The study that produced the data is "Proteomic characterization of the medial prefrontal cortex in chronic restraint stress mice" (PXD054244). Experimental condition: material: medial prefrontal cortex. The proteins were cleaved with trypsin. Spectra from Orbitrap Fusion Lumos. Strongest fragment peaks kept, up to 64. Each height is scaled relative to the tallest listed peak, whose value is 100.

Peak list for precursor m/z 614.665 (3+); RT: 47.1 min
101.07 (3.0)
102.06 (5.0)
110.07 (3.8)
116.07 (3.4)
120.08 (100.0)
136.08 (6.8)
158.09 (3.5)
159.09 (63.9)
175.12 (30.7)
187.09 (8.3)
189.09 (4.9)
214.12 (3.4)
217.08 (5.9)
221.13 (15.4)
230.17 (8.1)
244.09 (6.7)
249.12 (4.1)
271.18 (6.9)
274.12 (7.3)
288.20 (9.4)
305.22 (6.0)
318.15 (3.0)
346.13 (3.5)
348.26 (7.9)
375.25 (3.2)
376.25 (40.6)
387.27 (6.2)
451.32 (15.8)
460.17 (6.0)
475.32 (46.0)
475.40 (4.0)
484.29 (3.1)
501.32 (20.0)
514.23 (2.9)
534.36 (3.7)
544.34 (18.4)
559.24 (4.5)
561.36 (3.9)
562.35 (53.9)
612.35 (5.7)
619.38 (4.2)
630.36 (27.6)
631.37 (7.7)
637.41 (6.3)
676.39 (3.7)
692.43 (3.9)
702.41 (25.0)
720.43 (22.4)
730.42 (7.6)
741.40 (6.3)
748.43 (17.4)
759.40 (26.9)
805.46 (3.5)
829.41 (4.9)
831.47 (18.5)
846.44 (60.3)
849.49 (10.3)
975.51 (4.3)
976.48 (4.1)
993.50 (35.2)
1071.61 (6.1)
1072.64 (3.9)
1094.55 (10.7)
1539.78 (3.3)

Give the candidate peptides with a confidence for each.
- [TMTpro]-AVSWTFSEENVIR - very strong, 99%

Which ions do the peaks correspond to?
immonium E 102.06
immonium F 120.08
y1-NH3 158.09
immonium W 159.09
y1 175.12
internal-SE-CO 189.09
internal-NV 214.12
internal-SE 217.08
internal-TF-CO 221.13
internal-EN 244.09
internal-TF 249.12
y2-NH3 271.18
internal-SW 274.12
y2 288.20
cleaved tag 305.22
internal-SEE 346.13
a1 348.26
b1 376.25
y3 387.27
internal-SEEN 460.17
b2 475.32
y4-NH3 484.29
y4 501.32
a3 534.36
b3-H2O 544.34
b3 562.35
y5-H2O 612.35
y5 630.36
b4-H2O 730.42
y6-H2O 741.40
b4 748.43
y6 759.40
y7-NH3 829.41
b5-H2O 831.47
y7 846.44
b5 849.49
y8-NH3 976.48
y8 993.50
y9 1094.55

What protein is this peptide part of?
Thioredoxin-related transmembrane protein 2 (Tmx2, Q9D710), residues 241 to 253.

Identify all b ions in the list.
b1, b2, b3, b4 and b5.

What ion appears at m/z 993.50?
It is y8 at m/z 993.50: the last 8 residues (FSEENVIR), charge 1+.

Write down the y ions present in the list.
y1, y2, y3, y4, y5, y6, y7, y8 and y9.